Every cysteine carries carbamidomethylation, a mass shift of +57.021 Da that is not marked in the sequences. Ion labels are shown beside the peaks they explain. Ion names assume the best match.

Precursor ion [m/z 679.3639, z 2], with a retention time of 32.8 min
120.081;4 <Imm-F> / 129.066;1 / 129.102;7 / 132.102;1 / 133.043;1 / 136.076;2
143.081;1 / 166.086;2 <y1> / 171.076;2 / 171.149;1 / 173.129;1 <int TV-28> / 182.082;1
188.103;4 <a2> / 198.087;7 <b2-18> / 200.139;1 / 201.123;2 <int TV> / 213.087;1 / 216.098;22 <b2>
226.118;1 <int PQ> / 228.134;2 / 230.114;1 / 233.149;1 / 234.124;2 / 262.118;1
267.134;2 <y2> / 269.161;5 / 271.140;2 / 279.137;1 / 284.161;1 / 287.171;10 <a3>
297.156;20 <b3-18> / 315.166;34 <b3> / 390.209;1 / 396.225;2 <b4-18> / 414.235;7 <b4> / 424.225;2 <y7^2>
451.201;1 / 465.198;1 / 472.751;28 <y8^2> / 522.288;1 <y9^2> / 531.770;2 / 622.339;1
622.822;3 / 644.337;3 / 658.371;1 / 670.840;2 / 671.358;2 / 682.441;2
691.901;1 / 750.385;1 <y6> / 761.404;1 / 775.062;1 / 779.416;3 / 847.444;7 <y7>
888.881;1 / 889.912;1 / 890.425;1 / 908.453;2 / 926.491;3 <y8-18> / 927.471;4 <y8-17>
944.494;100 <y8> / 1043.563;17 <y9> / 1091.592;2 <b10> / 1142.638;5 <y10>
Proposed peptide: NTVVPPQRQATF
Confidence: almost certain
Lower-ranked matches: none
Modified residues: none; Organism: Homo sapiens; Observed mass: 1356.713 Da; Residues whose order the peaks leave open: N1-T2, Q7-A10

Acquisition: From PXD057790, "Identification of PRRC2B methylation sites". Origin (species): Homo sapiens. Recorded for this sample: strain: HEK 293T; extract: chymotrypsin digest. Digestion of the proteins employed chymotrypsin. How were the spectra acquired? On Q Exactive, using HCD.